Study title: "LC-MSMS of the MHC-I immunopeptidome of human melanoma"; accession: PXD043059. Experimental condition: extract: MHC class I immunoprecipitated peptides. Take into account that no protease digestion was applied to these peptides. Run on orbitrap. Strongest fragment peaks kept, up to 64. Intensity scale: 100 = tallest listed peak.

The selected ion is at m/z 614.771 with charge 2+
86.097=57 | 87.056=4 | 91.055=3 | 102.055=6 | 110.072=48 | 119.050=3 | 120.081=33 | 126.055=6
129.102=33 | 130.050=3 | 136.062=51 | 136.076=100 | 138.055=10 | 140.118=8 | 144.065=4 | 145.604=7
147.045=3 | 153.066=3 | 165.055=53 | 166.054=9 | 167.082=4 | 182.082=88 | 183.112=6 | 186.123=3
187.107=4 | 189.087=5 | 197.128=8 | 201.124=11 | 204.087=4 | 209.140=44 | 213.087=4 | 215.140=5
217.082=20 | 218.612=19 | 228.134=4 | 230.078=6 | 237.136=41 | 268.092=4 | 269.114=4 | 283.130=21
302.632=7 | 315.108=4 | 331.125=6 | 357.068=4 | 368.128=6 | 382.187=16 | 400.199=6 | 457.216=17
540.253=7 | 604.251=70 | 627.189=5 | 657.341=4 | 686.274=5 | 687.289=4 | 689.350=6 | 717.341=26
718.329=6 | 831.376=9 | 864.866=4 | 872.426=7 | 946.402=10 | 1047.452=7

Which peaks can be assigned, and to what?
- 182.082: y(1)
- 283.130: y(2)
- 237.136: b(2)
- 400.199: b(3)
- 457.216: b(4)
- 604.251: b(5)
- 302.632: b(5)(2+)
- 717.341: b(6)
- 831.376: b(7)
- 946.402: b(8)
- 1047.452: b(9)
- 382.187: b(3)-H2O
- 209.140: a(2)
- 689.350: a(6)
- 189.087: internal-DT-CO
- 217.082: internal-DT
- 228.134: internal-IN
- 230.078: internal-ND
- 331.125: internal-NDT
- 368.128: internal-YGM[Oxidation]
- 86.097: L/I immonium
- 87.056: N immonium
- 110.072: H immonium
- 136.076: Y immonium

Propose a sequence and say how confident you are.
HVYGM[Oxidation]INDTY (prob. 99%)

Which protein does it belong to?
Alpha-N-acetylgalactosaminide alpha-2,6-sialyltransferase 3 (ST6GALNAC3, Q8NDV1), residues 233 to 242.

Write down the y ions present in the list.
y1 and y2.